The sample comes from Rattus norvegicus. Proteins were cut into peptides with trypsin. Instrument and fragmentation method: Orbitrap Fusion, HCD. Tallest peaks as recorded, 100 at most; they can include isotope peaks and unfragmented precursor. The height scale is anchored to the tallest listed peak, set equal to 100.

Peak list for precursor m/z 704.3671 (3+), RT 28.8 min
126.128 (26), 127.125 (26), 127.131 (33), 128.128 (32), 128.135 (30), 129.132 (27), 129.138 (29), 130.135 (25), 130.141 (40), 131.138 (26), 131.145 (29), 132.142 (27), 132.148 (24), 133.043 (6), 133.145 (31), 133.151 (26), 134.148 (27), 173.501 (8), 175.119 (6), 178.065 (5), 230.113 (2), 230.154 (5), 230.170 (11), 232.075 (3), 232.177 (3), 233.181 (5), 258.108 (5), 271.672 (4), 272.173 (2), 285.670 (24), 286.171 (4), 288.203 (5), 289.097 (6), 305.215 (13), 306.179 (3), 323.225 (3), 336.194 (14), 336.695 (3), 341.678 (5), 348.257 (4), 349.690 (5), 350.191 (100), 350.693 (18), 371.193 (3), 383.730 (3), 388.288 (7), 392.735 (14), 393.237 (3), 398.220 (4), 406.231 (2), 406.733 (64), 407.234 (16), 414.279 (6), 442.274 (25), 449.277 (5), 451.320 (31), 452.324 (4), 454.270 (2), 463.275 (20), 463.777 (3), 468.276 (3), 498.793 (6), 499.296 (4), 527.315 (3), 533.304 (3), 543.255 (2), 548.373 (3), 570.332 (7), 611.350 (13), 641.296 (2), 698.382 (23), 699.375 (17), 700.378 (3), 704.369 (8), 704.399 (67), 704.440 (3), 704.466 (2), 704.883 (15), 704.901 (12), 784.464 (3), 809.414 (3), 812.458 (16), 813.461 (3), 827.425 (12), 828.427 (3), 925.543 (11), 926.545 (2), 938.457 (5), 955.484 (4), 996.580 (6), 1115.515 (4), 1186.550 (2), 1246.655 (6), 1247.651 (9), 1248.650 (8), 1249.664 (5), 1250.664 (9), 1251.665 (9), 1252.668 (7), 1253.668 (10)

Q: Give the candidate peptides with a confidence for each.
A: [+304.2071]-HQELLAC[+57.0215]QESC[+57.0215]K[+304.2071] - 99%

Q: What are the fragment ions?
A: 350.191 b3++; 406.733 b4++; 130.141 reporter ion; 127.131 reporter ion; 128.128 reporter ion; 133.145 reporter ion; 451.320 y1; 128.135 reporter ion; 129.138 reporter ion; 131.145 reporter ion; 134.148 reporter ion; 132.142 reporter ion; 129.132 reporter ion; 133.151 reporter ion; 131.138 reporter ion; 127.125 reporter ion; 126.128 reporter ion; 442.274 b1; 130.135 reporter ion; 132.148 reporter ion; 285.670 b2++; 698.382 y3; 463.275 b5++; 350.693 b3++ iso1; 699.375 b3; 812.458 b4; 407.234 b4++ iso1; 611.350 y2; 305.215 tag ion; 827.425 y4; 925.543 b5; 704.369 p+++; 570.332 b2; 133.043 imm(C(cam)); 498.793 b6++; 414.279 a1; 996.580 b6; 289.097 internal C[+57.0215]Q; 258.108 internal QE; 938.457 y5-NH3; 341.678 b3-NH3++; 398.220 b4-NH3++; 286.171 b2++ iso1; 955.484 y5; 499.296 b6++ iso1; 452.324 y1 iso1; 1115.515 y6; 463.777 b5++ iso1; 784.464 a4; 809.414 y4-H2O; 700.378 b3 iso1; 306.179 y2++; 828.427 y4 iso1; 371.193 internal QEL; 232.075 internal AC[+57.0215]; 813.461 b4 iso1; 926.545 b5 iso1; 454.270 b5-H2O++; 230.113 internal QE-CO; 1186.550 y7